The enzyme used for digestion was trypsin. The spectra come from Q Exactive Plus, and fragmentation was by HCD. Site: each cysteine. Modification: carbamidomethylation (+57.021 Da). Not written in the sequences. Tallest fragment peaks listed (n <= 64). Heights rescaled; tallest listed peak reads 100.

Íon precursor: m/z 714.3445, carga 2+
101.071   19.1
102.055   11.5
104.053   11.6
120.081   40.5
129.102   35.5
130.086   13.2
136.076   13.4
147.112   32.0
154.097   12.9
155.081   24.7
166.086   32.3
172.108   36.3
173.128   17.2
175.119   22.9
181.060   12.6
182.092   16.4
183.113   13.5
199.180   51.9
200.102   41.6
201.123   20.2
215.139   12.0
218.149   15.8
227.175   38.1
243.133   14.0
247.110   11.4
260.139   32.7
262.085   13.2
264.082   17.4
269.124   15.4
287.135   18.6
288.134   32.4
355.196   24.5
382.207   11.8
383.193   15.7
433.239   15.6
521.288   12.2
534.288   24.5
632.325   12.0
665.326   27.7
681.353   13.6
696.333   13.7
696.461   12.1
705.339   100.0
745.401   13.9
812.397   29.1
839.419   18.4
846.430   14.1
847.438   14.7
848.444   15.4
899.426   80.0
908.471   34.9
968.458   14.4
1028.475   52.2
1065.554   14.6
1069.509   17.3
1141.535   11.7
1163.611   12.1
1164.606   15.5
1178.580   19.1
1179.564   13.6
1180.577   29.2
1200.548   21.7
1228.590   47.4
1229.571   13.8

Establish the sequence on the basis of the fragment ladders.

For precursor m/z 714.3445 and charge 2+: neutral mass 1426.674 Da.

The y ions, taken from the C-terminus, build up from water plus a proton (19.018):
y1 147.112: +128.094 = K
y2 218.149: +71.037 = A
y(n) 433.239: +215.090 = possibly N + T, or Q + S
y(n) 534.288: +101.049 = T
y(n) 665.326: +131.038 = M
y(n) 812.397: +147.071 = F
y(n) 899.426: +87.029 = S
y(n) 1028.475: +129.049 = E
y(n) 1228.590: +200.115 = possibly L/I + S, or T + V
Between the last y ion and the whole peptide (MH+): 199.09 = possibly A + Q

b series, N-terminal end first, starting from the mass of a proton (1.007):
b2 200.102: +199.095 = possibly A + Q
b3 287.135: +87.033 = S

Joining the ladders at b 287.135 and y 1028.475: 113.08 = L/I

Partial sequence: {199.095}SLESFMT{215.090}AK. L stands for leucine or isoleucine, which have the same mass.

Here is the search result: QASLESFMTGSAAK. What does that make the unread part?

QA accounts for the 199.095 gap (calc. 199.096).
GSA accounts for the 215.090 gap (calc. 215.091).
Calculated mass 1426.676 Da; observed 1426.674 Da.

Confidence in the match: 0.99
Assignments:
705.34	precursor-H2O++
899.43	y9+
1028.48	y10+
1228.59	y12+
200.10	b2+
120.08	immonium F
172.11	a2+
129.10	y1-H2O+
147.11	y1+
812.40	y8+
665.33	y7+
534.29	y6+
201.12	y2-NH3+
101.07	a1+
287.14	b3+
182.09	b2-H2O+
218.15	y2+
383.19	b4-NH3+
433.24	y5+
269.12	b3-H2O+
243.13	int LE
130.09	y1-NH3+
215.14	int LE-CO
382.21	b4-H2O+
104.05	immonium M
102.06	immonium E